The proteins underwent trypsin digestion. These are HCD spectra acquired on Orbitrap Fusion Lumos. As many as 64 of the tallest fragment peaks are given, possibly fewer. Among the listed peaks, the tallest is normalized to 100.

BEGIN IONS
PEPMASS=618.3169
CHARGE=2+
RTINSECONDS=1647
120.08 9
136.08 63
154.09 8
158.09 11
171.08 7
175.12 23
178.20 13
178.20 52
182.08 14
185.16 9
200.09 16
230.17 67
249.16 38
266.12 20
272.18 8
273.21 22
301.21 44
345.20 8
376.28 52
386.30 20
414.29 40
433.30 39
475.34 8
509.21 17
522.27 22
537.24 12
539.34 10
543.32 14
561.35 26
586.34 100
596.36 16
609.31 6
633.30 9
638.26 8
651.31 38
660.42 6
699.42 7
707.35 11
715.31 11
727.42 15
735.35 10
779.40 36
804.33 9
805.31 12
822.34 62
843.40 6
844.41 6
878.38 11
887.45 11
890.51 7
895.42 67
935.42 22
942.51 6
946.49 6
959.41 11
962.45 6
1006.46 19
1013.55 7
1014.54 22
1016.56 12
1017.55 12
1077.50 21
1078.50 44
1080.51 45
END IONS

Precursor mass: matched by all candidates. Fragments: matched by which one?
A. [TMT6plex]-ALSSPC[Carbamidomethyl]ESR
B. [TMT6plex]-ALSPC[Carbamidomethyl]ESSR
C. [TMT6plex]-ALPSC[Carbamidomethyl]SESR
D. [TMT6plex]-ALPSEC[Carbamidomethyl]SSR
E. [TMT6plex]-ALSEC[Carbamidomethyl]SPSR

[TMT6plex]-ALPSEC[Carbamidomethyl]SSR (D).

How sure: 99%
Fragment annotation: 230.17: intact tag; 822.34: y7; 301.21: b1; 414.29: b2; 175.12: y1; 935.42: y8; 273.21: a1; 386.30: a2; 509.21: y4; 727.42: b5; 805.31: y7-17; 158.09: y1-17; 887.45: b6; 804.33: y7-18; 638.26: y5; 699.42: a5; 609.31: precursor-18^2